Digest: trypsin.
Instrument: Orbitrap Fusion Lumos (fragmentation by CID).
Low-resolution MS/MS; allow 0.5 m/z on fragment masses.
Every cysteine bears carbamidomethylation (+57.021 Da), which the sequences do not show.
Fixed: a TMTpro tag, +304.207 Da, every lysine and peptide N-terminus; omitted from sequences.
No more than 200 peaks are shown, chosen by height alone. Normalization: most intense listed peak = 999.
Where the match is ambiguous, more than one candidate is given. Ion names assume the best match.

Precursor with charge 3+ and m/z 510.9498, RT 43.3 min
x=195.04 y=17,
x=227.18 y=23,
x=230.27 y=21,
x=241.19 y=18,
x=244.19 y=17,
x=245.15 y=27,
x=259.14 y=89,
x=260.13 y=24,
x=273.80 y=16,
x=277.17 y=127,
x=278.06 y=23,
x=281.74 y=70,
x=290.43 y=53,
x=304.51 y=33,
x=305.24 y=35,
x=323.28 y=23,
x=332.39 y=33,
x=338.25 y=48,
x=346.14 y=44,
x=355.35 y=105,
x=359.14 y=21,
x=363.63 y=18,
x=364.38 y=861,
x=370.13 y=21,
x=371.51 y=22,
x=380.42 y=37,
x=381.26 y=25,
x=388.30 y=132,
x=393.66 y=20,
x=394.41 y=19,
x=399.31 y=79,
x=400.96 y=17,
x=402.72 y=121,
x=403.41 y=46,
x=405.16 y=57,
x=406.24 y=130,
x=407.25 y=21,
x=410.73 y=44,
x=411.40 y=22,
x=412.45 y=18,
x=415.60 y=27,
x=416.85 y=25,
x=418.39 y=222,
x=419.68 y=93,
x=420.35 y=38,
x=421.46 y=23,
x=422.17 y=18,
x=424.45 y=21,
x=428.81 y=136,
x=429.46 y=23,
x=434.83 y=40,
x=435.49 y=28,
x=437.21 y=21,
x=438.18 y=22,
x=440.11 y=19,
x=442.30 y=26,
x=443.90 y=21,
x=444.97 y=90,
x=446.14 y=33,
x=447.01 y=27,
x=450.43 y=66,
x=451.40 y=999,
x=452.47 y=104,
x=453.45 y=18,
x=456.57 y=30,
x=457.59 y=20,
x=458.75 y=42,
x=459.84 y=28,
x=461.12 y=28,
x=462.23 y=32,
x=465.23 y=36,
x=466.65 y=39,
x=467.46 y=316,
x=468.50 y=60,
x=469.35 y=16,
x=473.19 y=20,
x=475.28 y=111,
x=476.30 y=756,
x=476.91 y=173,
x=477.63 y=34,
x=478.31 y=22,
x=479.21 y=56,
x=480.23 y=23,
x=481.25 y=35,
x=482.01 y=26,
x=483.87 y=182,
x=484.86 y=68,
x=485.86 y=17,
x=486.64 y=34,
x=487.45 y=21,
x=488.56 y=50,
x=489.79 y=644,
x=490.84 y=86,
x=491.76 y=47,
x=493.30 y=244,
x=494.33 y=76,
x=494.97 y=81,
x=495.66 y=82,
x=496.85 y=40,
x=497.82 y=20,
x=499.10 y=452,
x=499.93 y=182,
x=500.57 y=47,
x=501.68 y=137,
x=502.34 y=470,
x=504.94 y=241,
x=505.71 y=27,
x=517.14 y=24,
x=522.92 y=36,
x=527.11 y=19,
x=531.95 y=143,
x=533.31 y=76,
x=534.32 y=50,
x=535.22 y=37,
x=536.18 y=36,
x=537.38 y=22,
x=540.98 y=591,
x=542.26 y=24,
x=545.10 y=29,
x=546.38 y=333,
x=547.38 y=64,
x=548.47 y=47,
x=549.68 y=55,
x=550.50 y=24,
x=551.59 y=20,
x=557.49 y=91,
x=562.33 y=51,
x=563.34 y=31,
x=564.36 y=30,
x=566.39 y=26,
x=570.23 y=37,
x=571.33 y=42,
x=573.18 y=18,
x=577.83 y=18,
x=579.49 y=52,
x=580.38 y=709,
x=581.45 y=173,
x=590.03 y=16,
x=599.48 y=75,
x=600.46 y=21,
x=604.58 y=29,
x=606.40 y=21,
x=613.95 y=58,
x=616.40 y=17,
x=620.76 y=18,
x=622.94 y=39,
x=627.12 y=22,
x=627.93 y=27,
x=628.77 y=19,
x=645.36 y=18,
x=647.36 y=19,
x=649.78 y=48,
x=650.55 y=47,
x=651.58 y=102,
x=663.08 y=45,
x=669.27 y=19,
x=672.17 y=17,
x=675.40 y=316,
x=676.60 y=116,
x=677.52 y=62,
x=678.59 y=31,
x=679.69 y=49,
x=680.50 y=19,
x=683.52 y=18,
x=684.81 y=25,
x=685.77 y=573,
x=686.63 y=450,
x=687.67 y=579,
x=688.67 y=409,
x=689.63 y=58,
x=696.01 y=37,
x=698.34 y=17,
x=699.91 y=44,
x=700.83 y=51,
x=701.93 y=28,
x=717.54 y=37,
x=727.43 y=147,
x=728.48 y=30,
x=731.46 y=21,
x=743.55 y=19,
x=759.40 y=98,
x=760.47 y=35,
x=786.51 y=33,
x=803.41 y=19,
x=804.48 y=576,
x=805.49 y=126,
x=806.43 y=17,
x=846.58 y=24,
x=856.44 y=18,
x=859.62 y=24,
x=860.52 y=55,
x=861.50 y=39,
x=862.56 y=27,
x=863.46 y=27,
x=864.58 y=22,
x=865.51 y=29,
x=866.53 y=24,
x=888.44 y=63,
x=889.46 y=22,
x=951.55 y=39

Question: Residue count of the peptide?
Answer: It has 7 residues.

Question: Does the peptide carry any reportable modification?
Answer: Yes. Reportable: oxidation on M5.

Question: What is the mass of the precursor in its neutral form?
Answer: Neutral mass = 3 × (m/z − 1.00728) = 1529.828 Da.

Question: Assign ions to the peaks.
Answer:
mz,ion
451.40,y1 +K
580.38,y2 +E
727.43,y3 +M[+15.9949]
364.38,y3++
428.81,y4++ +E
493.30,y5++ +E
557.49,y6++ +Q
418.39,b1 +I
546.38,b2 +Q
675.40,b3 +E
804.48,b4 +E
402.72,b4++
951.55,b5 +M[+15.9949]
476.30,b5++
540.98,b6++ +E
467.46,b5-H2O++
531.95,b6-H2O++
504.94,p-H2O+++
452.47,y1 13C
547.38,b2 13C
581.45,y2 13C
676.60,b3 13C
728.48,y3 13C
805.49,b4 13C

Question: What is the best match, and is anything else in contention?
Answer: IQEEM[+15.9949]EK
Probability: 99%

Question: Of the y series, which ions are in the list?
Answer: y1, y2, y3, y4, y5 and y6.

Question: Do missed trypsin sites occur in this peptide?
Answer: None present.